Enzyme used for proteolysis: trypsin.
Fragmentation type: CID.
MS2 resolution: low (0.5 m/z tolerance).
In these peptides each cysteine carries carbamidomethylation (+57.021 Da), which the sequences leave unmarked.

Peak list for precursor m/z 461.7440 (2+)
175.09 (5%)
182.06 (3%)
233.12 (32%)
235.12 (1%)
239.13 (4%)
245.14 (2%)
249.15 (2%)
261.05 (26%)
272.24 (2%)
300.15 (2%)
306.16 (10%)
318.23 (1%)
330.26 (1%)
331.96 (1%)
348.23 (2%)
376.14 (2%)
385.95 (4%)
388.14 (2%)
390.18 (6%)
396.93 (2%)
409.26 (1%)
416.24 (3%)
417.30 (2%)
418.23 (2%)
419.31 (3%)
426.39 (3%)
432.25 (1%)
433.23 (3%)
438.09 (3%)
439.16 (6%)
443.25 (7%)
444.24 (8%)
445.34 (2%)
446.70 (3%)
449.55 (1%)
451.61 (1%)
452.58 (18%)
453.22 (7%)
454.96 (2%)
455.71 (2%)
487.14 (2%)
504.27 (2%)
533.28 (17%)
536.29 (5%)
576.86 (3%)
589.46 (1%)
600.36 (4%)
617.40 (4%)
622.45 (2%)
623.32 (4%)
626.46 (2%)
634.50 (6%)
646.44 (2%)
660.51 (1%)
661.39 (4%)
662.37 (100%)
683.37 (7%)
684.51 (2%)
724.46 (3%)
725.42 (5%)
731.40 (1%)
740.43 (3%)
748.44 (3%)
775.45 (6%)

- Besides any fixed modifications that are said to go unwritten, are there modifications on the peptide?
  None.

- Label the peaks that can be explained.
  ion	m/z
y(1)+	175.09
a(2)+	233.12
b(2)+	261.05
y(2)+	306.16
b(3)+	390.18
y(3)+	419.31
prec-H2O++	452.58
b(4)+	504.27
y(4)+	533.28
b(5)-NH3+	600.36
b(5)+	617.40
y(5)+	662.37
b(6)+	748.44
y(6)+	775.45

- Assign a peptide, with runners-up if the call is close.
  FLENIMR
Reliability: confident

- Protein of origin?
  Uncharacterized EAL-domain containing protein YkuI (ykuI, O35014), residues 350 to 356.

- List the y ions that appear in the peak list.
  y1, y2, y3, y4, y5 and y6.